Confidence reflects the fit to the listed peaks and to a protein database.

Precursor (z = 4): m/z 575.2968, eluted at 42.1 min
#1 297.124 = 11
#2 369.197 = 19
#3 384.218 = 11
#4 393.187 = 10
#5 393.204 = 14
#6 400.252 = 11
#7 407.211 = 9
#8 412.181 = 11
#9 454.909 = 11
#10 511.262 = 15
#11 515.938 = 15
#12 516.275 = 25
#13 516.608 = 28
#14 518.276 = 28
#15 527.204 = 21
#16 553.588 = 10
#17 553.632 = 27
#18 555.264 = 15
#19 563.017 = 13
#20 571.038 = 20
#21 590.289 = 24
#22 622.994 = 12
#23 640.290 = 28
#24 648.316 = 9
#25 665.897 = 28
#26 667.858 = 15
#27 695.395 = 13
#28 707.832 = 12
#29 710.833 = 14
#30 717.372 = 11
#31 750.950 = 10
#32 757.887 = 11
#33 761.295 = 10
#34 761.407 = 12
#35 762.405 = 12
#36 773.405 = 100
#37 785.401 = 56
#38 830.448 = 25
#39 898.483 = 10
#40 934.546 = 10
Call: DPENALLPNWLHIPVGYHGR [0.90]
Intensity explained: 60%
Bond coverage: 8 of 19
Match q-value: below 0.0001
Protein match: fumarylacetoacetase (NU08_1983, A0A444VZT2)
Protein positions: 152-171
Observed mass: 2297.158 Da
Peaks accounted for:
369.20 y3
393.20 y7 2+
412.18 int. PENA
511.26 int. LPNW
515.94 y13 3+
516.28 y13 3+ isotope
516.61 y13 3+ 2nd isotope
518.28 y9 2+
527.20 b5
553.63 y14 3+
571.04 precursor-NH3 4+
640.29 b6
667.86 y11 2+
761.41 int. PNWLHI
773.41 y13 2+
785.40 y7
898.48 y8

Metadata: The sample under study is from Flavobacterium sp. F52. The sample: strain: DSM2064 (UW101); material: whole cells; medium: minimal A medium with glucose. The enzyme used for digestion was trypsin. Measured on Orbitrap Fusion.